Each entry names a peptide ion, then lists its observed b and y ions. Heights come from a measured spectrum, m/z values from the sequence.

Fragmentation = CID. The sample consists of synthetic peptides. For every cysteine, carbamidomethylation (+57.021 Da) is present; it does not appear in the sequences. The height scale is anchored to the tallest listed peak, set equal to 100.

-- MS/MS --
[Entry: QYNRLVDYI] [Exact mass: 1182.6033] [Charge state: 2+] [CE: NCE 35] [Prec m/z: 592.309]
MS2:
(292.129; 2) <b2>
(295.165; 26) <y2>
(338.182; 1) <b5^2>
(387.716; 2) <b6^2>
(389.727; 4) <y6^2>
(406.172; 2) <b3>
(410.192; 18) <y3>
(445.230; 15) <b7^2>
(509.261; 10) <y4>
(526.762; 100) <b8^2>
(528.280; 5) <y8^2>
(562.273; 9) <b4>
(622.345; 3) <y5>
(675.357; 9) <b5>
(774.426; 43) <b6>
(778.446; 3) <y6>
(889.453; 39) <b7>
(892.489; 7) <y7>
(1052.516; 10) <b8>
(1055.552; 1) <y8>

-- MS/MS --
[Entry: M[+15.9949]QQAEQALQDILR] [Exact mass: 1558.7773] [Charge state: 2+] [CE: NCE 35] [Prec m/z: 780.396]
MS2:
(276.101; 17) <b2>
(288.203; 30) <y2>
(401.287; 28) <y3>
(404.160; 33) <b3>
(475.197; 28) <b4>
(516.314; 90) <y4>
(543.301; 2) <y9^2>
(604.240; 36) <b5>
(642.849; 9) <y11^2>
(644.373; 100) <y5>
(706.878; 3) <y12^2>
(732.298; 30) <b6>
(757.457; 88) <y6>
(803.335; 28) <b7>
(828.494; 97) <y7>
(916.419; 48) <b8>
(956.552; 77) <y8>
(1044.478; 38) <b9>
(1085.595; 80) <y9>
(1156.632; 90) <y10>
(1159.505; 19) <b10>
(1272.589; 31) <b11>
(1284.691; 51) <y11>
(1385.673; 27) <b12>
(1412.749; 2) <y12>

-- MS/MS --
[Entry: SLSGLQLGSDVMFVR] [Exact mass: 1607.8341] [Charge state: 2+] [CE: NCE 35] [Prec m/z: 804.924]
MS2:
(274.187; 3) <y2>
(421.256; 16) <y3>
(458.261; 5) <b5>
(552.296; 19) <y4>
(576.298; 2) <y10^2>
(586.320; 8) <b6>
(651.365; 8) <y5>
(661.350; 1) <y12^2>
(699.404; 22) <b7>
(704.866; 21) <y13^2>
(756.425; 6) <b8>
(766.392; 11) <y6>
(843.457; 4) <b9>
(853.424; 20) <y7>
(910.445; 100) <y8>
(958.484; 4) <b10>
(1023.529; 49) <y9>
(1057.552; 9) <b11>
(1151.588; 34) <y10>
(1188.593; 11) <b12>
(1264.672; 2) <y11>
(1321.693; 5) <y12>
(1335.661; 6) <b13>
(1408.725; 3) <y13>
(1434.730; 11) <b14>

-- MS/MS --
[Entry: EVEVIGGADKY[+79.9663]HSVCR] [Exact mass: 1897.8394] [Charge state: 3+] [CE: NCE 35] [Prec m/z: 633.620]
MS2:
(229.118; 3) <b2>
(329.658; 2) <y5^2>
(335.150; 2) <y2>
(358.161; 3) <b3>
(434.218; 3) <y3>
(457.229; 4) <b4>
(515.220; 21) <y7^2>
(521.250; 10) <y4>
(570.313; 4) <b5>
(572.734; 13) <y8^2>
(608.252; 5) <y9^2>
(636.763; 2) <y10^2>
(658.309; 3) <y5>
(665.274; 100) <y11^2>
(721.816; 74) <y12^2>
(771.350; 18) <y13^2>
(835.871; 34) <y14^2>
(885.406; 1) <y15^2>
(901.339; 3) <y6>

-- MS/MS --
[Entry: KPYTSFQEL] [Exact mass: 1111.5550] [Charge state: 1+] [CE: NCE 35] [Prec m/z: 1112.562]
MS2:
(389.218; 5) <b3>
(490.266; 8) <b4>
(536.271; 3) <y4>
(577.298; 10) <b5>
(623.304; 2) <y5>
(724.366; 49) <b6>
(852.425; 59) <b7>
(887.415; 14) <y7>
(981.468; 100) <b8>
(984.467; 34) <y8>

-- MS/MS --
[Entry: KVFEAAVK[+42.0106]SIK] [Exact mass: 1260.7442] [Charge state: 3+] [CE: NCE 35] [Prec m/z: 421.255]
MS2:
(147.113; 7) <y1>
(228.171; 1) <b2>
(252.644; 2) <b4^2>
(259.171; 9) <y4^2>
(260.197; 11) <y2>
(288.163; 10) <b5^2>
(308.705; 48) <y5^2>
(323.682; 32) <b6^2>
(344.224; 39) <y6^2>
(347.229; 28) <y3>
(373.216; 32) <b7^2>
(375.239; 2) <b3>
(379.742; 7) <y7^2>
(444.263; 4) <y8^2>
(458.269; 27) <b8^2>
(501.785; 14) <b9^2>
(504.282; 14) <b4>
(517.334; 100) <y4>
(517.798; 19) <y9^2>
(558.327; 7) <b10^2>
(567.332; 3) <y10^2>
(575.319; 53) <b5>
(616.403; 58) <y5>
(646.356; 68) <b6>
(687.440; 14) <y6>
(745.424; 5) <b7>
(758.477; 2) <y7>

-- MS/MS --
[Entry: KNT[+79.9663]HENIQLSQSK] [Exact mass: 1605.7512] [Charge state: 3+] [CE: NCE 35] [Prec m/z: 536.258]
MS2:
(212.583; 1) <b3^2>
(225.121; 3) <y4^2>
(234.145; 7) <y2>
(243.145; 7) <b2>
(281.113; 4) <b4^2>
(345.634; 15) <b5^2>
(362.203; 5) <y3>
(402.655; 62) <b6^2>
(424.159; 4) <b3>
(449.235; 52) <y4>
(459.256; 61) <y8^2>
(523.777; 78) <y9^2>
(561.218; 5) <b4>
(562.320; 100) <y5>
(579.769; 18) <b9^2>
(592.307; 16) <y10^2>
(623.285; 5) <b10^2>
(682.814; 7) <y11^2>
(687.314; 5) <b11^2>
(690.378; 86) <y6>
(730.830; 8) <b12^2>
(739.835; 15) <y12^2>
(803.462; 13) <y7>
(804.304; 23) <b6>
(917.505; 15) <y8>

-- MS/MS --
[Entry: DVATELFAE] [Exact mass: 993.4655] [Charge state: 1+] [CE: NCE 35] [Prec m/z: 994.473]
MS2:
(479.250; 3) <y4>
(516.230; 3) <b5>
(608.293; 2) <y5>
(629.314; 23) <b6>
(709.340; 4) <y6>
(776.383; 72) <b7>
(780.377; 6) <y7>
(847.420; 100) <b8>
(879.446; 2) <y8>

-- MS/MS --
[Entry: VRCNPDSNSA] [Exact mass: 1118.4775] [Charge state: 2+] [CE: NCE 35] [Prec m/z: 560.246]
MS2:
(177.087; 2) <y2>
(256.177; 7) <b2>
(291.130; 4) <y3>
(415.185; 2) <b7^2>
(416.207; 2) <b3>
(472.206; 16) <b8^2>
(493.189; 6) <y5>
(510.712; 5) <y9^2>
(515.722; 100) <b9^2>
(530.250; 36) <b4>
(590.242; 19) <y6>
(627.303; 4) <b5>
(704.285; 1) <y7>
(742.330; 18) <b6>
(829.362; 6) <b7>
(864.315; 5) <y8>
(943.405; 15) <b8>
(1030.437; 1) <b9>

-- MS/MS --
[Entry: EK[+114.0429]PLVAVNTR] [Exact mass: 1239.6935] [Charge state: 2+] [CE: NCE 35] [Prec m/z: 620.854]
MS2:
(276.167; 1) <y2>
(372.188; 19) <b2>
(390.210; 11) <y3>
(435.264; 2) <y8^2>
(489.278; 9) <y4>
(556.333; 2) <y9^2>
(560.315; 43) <y5>
(582.325; 1) <b4>
(659.383; 8) <y6>
(681.393; 3) <b5>
(772.468; 1) <y7>
(851.499; 2) <b7>
(869.520; 100) <y8>
(1111.658; 3) <y9>